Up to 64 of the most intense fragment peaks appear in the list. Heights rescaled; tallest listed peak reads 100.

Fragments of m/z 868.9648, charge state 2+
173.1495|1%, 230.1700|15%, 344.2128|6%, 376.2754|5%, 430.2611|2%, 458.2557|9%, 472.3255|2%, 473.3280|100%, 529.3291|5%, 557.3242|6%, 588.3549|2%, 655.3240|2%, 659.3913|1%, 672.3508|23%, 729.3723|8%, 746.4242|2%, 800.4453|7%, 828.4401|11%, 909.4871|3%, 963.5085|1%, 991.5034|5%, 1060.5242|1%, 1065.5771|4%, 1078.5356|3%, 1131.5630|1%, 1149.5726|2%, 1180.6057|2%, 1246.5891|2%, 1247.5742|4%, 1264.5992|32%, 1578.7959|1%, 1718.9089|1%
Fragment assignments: 473.3280 is y2 | 1264.5992 is b10 | 672.3508 is b4 | 230.1700 is cleaved tag | 828.4401 is b6 | 458.2557 is b2 | 729.3723 is b5 | 800.4453 is a6 | 557.3242 is b3 | 344.2128 is b1 | 376.2754 is y1 | 529.3291 is a3 | 991.5034 is b7 | 1065.5771 is y8 | 1247.5742 is b10-NH3 | 1078.5356 is b8 | 909.4871 is y6 | 1149.5726 is b9 | 430.2611 is a2 | 746.4242 is y5 | 655.3240 is b4-NH3 | 588.3549 is y3 | 1246.5891 is b10-H2O | 1180.6057 is y9 | 1060.5242 is b8-H2O | 1131.5630 is b9-H2O | 963.5085 is a7 | 659.3913 is y4
Assignment: (+229.16)-NNVDGVYSADPK(+229.16)
Est. probability: 99%
Chemical formula: C70[13C]8H123N17[15N]2O25
Calculated mass: 1735.9147 Da
Error: +0.2 ppm
Backbone bonds with an ion: 11 of 11
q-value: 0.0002
Protein: Uridylate kinase (pyrH, P65935)
Location: 164-175
Taxon: Staphylococcus aureus
Neutral mass: 1735.915 Da

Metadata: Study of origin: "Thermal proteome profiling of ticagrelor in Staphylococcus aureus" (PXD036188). The biological source of the sample is Staphylococcus aureus. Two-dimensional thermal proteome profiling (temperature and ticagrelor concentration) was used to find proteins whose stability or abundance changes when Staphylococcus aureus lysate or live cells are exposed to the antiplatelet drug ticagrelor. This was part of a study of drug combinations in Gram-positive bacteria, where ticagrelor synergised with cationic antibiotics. The sample: tmt mix: ticagrelor doses and temperatures (2D thermal proteome profiling). Proteolysis was carried out with trypsin. Mass spectrometer used: Q Exactive.